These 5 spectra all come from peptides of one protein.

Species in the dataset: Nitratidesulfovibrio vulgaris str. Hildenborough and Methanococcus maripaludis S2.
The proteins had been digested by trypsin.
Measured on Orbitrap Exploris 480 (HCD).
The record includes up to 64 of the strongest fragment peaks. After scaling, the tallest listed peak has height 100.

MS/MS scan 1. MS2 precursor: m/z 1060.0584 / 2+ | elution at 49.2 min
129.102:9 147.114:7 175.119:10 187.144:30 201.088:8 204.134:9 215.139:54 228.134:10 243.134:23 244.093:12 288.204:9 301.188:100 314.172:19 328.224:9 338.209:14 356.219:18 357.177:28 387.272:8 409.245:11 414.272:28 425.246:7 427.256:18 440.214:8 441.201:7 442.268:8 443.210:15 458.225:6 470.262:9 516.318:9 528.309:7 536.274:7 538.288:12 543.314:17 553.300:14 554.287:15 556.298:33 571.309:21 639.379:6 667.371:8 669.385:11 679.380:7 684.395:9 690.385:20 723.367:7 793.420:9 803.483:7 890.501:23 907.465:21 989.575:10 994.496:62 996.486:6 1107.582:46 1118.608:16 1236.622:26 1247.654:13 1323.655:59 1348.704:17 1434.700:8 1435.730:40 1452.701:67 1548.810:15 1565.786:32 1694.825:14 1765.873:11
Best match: TLLNELSTEEVSLFELPGK (strong, 90%)
Fragment matches:
- 147.11: y1 +K
- 204.13: y2 +G
- 301.19: y3 +P
- 414.27: y4 +L
- 543.31: y5 +E
- 690.39: y6 +F
- 890.50: y8 +SL
- 989.58: y9 +V
- 1118.61: y10 +E
- 1247.65: y11 +E
- 1348.70: y12 +T
- 1435.73: y13 +S
- 1548.81: y14 +L
- 215.14: b2 +TL
- 328.22: b3 +L
- 442.27: b4 +N
- 571.31: b5 +E
- 684.40: b6 +L
- 129.10: y1-H2O
- 553.30: b5-H2O
- 554.29: b5-NH3
- 667.37: b6-NH3
- 187.14: a2
- 228.13: int. LN
- 244.09: int. NE
- 357.18: int. LNE
- 470.26: int. LLNE
Probably co-isolated: EILAEIESELSNNYEVLR (2+, m/z 1061.04): y1 175.12, b2 243.13, y2 288.20, b3 356.22, y3 387.27, b4 427.26, y4 516.32, b5 556.30, b6 669.39, y5 679.38, y6 793.42, y7 907.47, y8 994.50, y9 1107.58, y10 1236.62, y11 1323.66, y12 1452.70, y13 1565.79, y14 1694.83, y15 1765.87

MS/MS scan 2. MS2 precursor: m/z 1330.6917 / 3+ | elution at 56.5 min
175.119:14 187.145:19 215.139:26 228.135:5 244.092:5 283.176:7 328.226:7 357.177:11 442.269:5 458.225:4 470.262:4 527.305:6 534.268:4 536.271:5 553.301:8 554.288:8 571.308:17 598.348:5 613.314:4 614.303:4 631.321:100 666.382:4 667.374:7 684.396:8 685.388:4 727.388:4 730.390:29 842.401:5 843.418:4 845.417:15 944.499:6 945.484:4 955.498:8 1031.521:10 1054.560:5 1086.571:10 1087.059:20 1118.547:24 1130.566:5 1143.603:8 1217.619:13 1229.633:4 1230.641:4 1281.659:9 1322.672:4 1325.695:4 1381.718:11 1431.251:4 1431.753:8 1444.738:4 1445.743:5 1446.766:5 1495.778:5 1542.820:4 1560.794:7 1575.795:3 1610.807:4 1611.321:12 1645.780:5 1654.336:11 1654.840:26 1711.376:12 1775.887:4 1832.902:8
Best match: TLLNELSTEEVSLFELPGKMLAEDIVSSVDVPPFDR (very strong, 99%)
Fragment matches:
- 175.12: y1 +R
- 534.27: y4 +PFD
- 631.32: y5 +P
- 730.39: y6 +V
- 845.42: y7 +D
- 944.50: y8 +V
- 1031.52: y9 +S
- 1118.55: y10 +S
- 1217.62: y11 +V
- 1445.74: y13 +DI
- 945.48: y17^2+
- 1086.57: y20^2+ +PGK
- 215.14: b2 +TL
- 328.23: b3 +L
- 442.27: b4 +N
- 571.31: b5 +E
- 684.40: b6 +L
- 1130.57: b10
- 1229.63: b11 +V
- 613.31: y5-H2O
- 614.30: y5-NH3
- 553.30: b5-H2O
- 554.29: b5-NH3
- 666.38: b6-H2O
- 667.37: b6-NH3
- 187.15: a2
- 228.14: int. LN
- 244.09: int. NE
- 283.18: int. PGK
- 357.18: int. LNE
- 470.26: int. LLNE
- 527.31: int. PGKML
- 1230.64: b11 isotope

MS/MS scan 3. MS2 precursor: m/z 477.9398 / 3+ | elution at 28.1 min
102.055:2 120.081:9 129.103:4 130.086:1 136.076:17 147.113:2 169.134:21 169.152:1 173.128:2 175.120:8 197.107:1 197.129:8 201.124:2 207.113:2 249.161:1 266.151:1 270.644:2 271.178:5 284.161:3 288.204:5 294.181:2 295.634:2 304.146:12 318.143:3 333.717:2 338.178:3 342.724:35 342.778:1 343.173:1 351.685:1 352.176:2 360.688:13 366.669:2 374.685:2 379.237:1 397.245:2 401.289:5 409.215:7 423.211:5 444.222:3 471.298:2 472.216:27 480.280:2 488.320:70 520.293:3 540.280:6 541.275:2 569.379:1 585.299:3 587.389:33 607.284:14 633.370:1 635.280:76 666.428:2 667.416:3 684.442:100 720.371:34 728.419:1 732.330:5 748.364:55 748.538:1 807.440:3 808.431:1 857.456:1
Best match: GREEYLPVSIIR (very strong, 99%)
Fragment matches:
- 175.12: y1 +R
- 288.20: y2 +I
- 401.29: y3 +I
- 488.32: y4 +S
- 587.39: y5 +V
- 684.44: y6 +P
- 342.72: y6^2+
- 343.17: b3 +GRE
- 472.22: b4 +E
- 635.28: b5 +Y
- 318.14: b5^2+
- 748.36: b6 +L
- 374.69: b6^2+
- 423.21: b7^2+ +P
- 271.18: y2-NH3
- 471.30: y4-NH3
- 569.38: y5-H2O
- 666.43: y6-H2O
- 667.42: y6-NH3
- 333.72: y6-H2O^2+
- 444.22: a4
- 607.28: a5
- 720.37: a6
- 169.13: int. PV-CO
- 173.13: int. SI-CO
- 197.13: int. PV
- 201.12: int. SI
- 266.15: int. PVS-H2O
- 284.16: int. PVS
- 397.25: int. LPVS
- 102.06: immonium E
- 136.08: immonium Y

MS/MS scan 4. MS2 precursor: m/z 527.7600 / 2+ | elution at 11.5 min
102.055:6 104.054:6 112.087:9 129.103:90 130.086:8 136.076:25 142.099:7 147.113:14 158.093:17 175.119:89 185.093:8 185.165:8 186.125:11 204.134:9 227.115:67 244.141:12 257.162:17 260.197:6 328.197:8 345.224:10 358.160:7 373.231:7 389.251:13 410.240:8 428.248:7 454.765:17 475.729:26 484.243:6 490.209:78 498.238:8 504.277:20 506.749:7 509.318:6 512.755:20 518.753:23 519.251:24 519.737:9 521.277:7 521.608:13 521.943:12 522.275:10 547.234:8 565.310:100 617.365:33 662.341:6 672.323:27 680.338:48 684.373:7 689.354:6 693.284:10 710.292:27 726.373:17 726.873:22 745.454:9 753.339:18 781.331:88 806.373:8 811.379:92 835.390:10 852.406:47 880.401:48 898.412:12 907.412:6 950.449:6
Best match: SRMDGYAVR (very strong, 99%)
Fragment matches:
- 175.12: y1 +R
- 345.22: y3 +AV
- 565.31: y5 +GY
- 680.34: y6 +D
- 811.38: y7 +M
- 484.24: y8^2+ +R
- 244.14: b2 +SR
- 490.21: b4 +MD
- 547.23: b5 +G
- 710.29: b6 +Y
- 781.33: b7 +A
- 880.40: b8 +V
- 158.09: y1-NH3
- 257.16: y2-NH3
- 328.20: y3-NH3
- 950.45: y8-NH3
- 475.73: y8-NH3^2+
- 227.12: b2-NH3
- 753.34: a7
- 852.41: a8
- 518.75: prec-H2O^2+
- 519.25: prec-NH3^2+
- 104.05: immonium M
- 112.09: immonium R-NH3
- 136.08: immonium Y

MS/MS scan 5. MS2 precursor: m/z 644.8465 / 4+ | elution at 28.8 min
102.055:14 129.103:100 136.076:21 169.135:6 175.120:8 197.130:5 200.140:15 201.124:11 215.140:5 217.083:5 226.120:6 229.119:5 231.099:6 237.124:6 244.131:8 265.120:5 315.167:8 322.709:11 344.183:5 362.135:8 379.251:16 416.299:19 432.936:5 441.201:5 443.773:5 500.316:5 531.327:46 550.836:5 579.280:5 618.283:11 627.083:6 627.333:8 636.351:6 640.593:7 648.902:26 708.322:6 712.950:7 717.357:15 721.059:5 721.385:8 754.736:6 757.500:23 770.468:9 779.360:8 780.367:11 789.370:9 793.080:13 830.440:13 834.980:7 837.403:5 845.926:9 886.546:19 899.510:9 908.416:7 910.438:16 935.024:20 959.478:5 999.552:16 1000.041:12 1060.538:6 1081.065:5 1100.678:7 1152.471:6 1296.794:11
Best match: AKDTYEAEEDKPVTLEIIDKIR (very strong, 99%)
Fragment matches:
- 175.12: y1 +R
- 416.30: y3 +KI
- 531.33: y4 +D
- 322.71: y5^2+ +I
- 757.50: y6 +I
- 379.25: y6^2+
- 886.55: y7 +E
- 443.77: y7^2+
- 500.32: y8^2+ +L
- 1100.68: y9 +T
- 550.84: y9^2+
- 1296.79: y11 +PV
- 648.90: y11^2+
- 432.94: y11^3+
- 712.95: y12^2+ +K
- 770.47: y13^2+ +D
- 834.98: y14^2+ +E
- 899.51: y15^2+ +E
- 935.02: y16^2+ +A
- 999.55: y17^2+ +E
- 1081.07: y18^2+ +Y
- 721.06: y18^3+
- 754.74: y19^3+ +T
- 793.08: y20^3+ +D
- 627.08: y21^4+ +K
- 200.14: b2 +AK
- 315.17: b3 +D
- 579.28: b5 +TY
- 708.32: b6 +E
- 779.36: b7 +A
- 1152.47: b10 +EED
- 789.37: b14^2+
- 845.93: b15^2+ +L
- 910.44: b16^2+ +E
- 780.37: b14-H2O^2+
- 837.40: b15-NH3^2+
- 640.59: prec-NH3^4+
- 169.14: int. PV-CO
- 197.13: int. PV
- 201.12: int. VT
- 215.14: int. TL
- 217.08: int. DT
- 229.12: int. ID
- 237.12: int. TY-CO
- 244.13: int. KD
- 265.12: int. TY
- 344.18: int. TLE
- 102.06: immonium E
- 136.08: immonium Y
- 627.33: y21^4+ isotope

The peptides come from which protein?
Molybdenum cofactor biosynthesis protein:MoeA N-terminal region, domain I and II:MoeA C-terminal, domain IV (MMP0545, Q6LZS8, Methanococcus maripaludis).

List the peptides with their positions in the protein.
TLLNELSTEEVSLFELPGK (18-36), TLLNELSTEEVSLFELPGKMLAEDIVSSVDVPPFDR (18-53), SRMDGYAVR (54-62), AKDTYEAEEDKPVTLEIIDKIR (63-84), GREEYLPVSIIR (335-346).

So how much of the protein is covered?
The coverage comes to 79 of 616 residues, or 13%.